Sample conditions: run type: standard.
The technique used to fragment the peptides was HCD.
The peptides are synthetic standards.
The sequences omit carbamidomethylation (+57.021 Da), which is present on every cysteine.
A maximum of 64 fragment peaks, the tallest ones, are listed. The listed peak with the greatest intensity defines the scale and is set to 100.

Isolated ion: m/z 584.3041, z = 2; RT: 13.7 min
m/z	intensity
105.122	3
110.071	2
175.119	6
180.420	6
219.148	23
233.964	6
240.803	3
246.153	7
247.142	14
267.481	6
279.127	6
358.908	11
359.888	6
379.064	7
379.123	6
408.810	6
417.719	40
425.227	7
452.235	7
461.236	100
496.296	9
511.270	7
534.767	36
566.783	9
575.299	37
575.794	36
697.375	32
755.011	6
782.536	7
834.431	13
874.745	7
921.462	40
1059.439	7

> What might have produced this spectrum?
#1 VFSHNSHLAR: firm, 99%

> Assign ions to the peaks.
y8++ at 461.236 | y7++ at 417.719 | y8 at 921.462 | p-H2O++ at 575.299 | p-NH3++ at 575.794 | y9++ at 534.767 | y6 at 697.375 | a2 at 219.148 | b2 at 247.142 | y7 at 834.431 | y4 at 496.296 | y8-H2O++ at 452.235 | y2 at 246.153 | y1 at 175.119 | imm(H) at 110.071

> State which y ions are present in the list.
y1, y2, y4, y6, y7, y8 and y9.